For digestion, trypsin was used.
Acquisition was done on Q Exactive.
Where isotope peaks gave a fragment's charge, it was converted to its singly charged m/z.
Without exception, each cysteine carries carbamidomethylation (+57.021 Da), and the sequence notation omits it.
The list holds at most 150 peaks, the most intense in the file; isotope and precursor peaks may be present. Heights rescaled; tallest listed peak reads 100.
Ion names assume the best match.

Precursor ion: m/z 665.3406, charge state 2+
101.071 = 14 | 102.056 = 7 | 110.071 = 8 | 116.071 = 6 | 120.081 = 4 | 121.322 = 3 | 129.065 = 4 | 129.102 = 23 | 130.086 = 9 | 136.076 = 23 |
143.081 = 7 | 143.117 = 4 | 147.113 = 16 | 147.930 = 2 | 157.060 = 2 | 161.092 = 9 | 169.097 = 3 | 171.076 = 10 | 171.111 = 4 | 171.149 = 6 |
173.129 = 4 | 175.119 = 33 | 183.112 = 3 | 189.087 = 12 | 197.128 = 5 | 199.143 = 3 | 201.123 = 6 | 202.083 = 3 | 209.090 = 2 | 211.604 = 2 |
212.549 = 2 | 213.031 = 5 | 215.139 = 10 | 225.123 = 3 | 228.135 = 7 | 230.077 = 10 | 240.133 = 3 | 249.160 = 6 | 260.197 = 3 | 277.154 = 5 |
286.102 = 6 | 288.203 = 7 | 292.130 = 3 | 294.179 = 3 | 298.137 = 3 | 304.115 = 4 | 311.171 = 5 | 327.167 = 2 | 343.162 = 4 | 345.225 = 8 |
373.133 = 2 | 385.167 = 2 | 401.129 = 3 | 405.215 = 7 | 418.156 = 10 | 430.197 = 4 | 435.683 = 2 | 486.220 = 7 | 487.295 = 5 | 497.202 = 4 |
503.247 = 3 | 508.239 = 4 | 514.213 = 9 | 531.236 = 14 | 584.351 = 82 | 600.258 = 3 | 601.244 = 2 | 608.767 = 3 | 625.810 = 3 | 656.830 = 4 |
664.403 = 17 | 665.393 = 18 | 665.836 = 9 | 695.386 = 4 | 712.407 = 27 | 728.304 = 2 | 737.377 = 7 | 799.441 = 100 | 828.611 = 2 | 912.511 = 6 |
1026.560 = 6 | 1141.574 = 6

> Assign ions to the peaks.
m/z 101.071: immonium Q
m/z 143.081: int(AA)
m/z 143.117: int(AV-CO)
m/z 161.092: a2
m/z 169.097: int(PA)
m/z 171.076: b2-H2O
m/z 171.111: int(AV)
m/z 173.129: int(LS-CO)
m/z 175.119: y1
m/z 183.112: int(LS-H2O)
m/z 189.087: b2
m/z 201.123: int(LS)
m/z 202.083: int(DN-CO)
m/z 228.135: int(NL)
m/z 230.077: int(DN)
m/z 240.133: int(PAA)
m/z 286.102: b3-H2O
m/z 304.115: b3
m/z 311.171: int(PAAA)
m/z 343.162: int(DNL)
m/z 345.225: y3
m/z 401.129: b4-NH3
m/z 418.156: b4
m/z 487.295: y5
m/z 503.247: a5
m/z 514.213: b5-NH3
m/z 531.236: b5
m/z 584.351: y6
m/z 600.258: b6-H2O
m/z 601.244: b6-NH3
m/z 656.830: precursor-NH3^2+
m/z 695.386: y7-NH3
m/z 712.407: y7
m/z 799.441: y8
m/z 912.511: y9
m/z 1026.560: y10
m/z 1141.574: y11

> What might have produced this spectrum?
{"STDNLSQPAAAVR": 0.99}

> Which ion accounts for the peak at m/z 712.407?
m/z 712.407 is y7: the last 7 residues (QPAAAVR), charge 1+.

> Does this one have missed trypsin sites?
No, none.

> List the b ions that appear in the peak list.
b2, b3, b4 and b5.